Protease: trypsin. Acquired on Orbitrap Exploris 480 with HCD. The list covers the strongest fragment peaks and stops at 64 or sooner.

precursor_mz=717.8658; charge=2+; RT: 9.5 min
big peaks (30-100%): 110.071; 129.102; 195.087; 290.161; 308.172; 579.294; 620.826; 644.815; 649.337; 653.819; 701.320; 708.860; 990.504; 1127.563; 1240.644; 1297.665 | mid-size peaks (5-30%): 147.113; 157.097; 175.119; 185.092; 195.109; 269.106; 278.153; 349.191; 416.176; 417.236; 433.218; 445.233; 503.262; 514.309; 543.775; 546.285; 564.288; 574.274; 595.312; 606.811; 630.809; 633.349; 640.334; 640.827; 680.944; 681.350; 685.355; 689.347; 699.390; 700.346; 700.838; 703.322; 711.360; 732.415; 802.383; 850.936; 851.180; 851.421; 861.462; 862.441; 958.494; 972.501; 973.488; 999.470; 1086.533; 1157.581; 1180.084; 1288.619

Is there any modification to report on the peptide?
Modifications to report: none.

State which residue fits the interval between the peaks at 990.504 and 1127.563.
The gap comes to 137.059. The residue that fits is histidine (H), residue mass 137.059.

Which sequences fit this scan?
{"HGLHEEVRQAMK": "almost certain"}

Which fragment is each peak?
110.071	immonium H
129.102	y1-H2O
147.113	y1
195.087	b2
278.153	y2
290.161	b3-H2O
308.172	b3
349.191	y3
417.236	a4
445.233	b4
543.775	b9++
564.288	y9++
574.274	b5
579.294	b10++
620.826	y10++
633.349	y5
640.334	y11-H2O++
640.827	y11-NH3++
644.815	b11++
649.337	y11++
703.322	b6
708.860	parent-H2O++
732.415	y6
802.383	b7
861.462	y7
972.501	y8-H2O
990.504	y8
1127.563	y9
1157.581	b10
1240.644	y10
1288.619	b11
1297.665	y11

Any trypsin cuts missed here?
1 missed, following R8.

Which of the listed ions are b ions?
b2, b3, b4, b5, b6, b7, b9, b10 and b11.